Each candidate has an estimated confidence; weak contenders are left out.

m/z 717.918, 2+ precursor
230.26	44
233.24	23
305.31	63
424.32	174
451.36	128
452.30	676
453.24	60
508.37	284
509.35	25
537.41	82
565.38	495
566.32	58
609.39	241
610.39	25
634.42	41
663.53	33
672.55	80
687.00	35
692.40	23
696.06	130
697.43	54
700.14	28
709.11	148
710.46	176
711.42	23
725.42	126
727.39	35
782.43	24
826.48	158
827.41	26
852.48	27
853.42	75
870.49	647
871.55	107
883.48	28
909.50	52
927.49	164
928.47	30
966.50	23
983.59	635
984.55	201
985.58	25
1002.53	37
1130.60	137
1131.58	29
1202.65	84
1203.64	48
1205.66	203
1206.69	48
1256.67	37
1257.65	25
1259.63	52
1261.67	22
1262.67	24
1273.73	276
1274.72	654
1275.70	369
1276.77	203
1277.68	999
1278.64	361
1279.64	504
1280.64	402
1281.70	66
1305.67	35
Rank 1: [+304.2071]-FIC[+57.0215]TTGK[+304.2071] (0.99)
Explained intensity: 49%
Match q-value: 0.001
From protein: Green fluorescent protein (GFP, P42212)
Residues: 46-52
Species: Aequorea victoria
Precursor neutral mass: 1433.821 Da
Peak labels: 451.36 = y_1 +K[+304.2071] | 508.37 = y_2 +G | 609.39 = y_3 +T | 710.46 = y_4 +T | 870.49 = y_5 +C[+57.0215] | 983.59 = y_6 +I | 452.30 = b_1 +[+304.2071]-F | 565.38 = b_2 +I | 725.42 = b_3 +C[+57.0215] | 826.48 = b_4 +T | 927.49 = b_5 +T | 984.55 = b_6 +G | 692.40 = y_4-H2O | 852.48 = y_5-H2O | 853.42 = y_5-NH3 | 909.50 = b_5-H2O | 424.32 = a_1 | 537.41 = a_2 | 697.43 = a_3 | 709.11 = prec-H2O(2+) | 453.24 = b_1 M+1 | 509.35 = y_2 M+1 | 566.32 = b_2 M+1 | 610.39 = y_3 M+1 | 711.42 = y_4 M+1 | 827.41 = b_4 M+1 | 871.55 = y_5 M+1 | 928.47 = b_5 M+1 | 985.58 = b_6 M+1

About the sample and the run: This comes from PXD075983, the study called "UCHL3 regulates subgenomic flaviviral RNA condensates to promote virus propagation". The sample was taken from Homo sapiens. Biotin-labelled proteins captured on streptavidin magnetic beads, eluted by boiling, digested, TMT labelled, peptides fractionated; LC-MS/MS on Q Exactive Orbitrap. Recorded for this sample: strain: HEK293; material: streptavidin pulldown of cell lysate; extract: biotinylated proteins (BASU proximity labelling, streptavidin enrichment); mixed conditions: ZIKV sfRNA-BoxB or control RNA motif, Zika virus or mock infection. Cleaved with trypsin. Recorded with CID fragmentation (instrument: Q Exactive HF). MS2 resolution: low (0.5 m/z tolerance).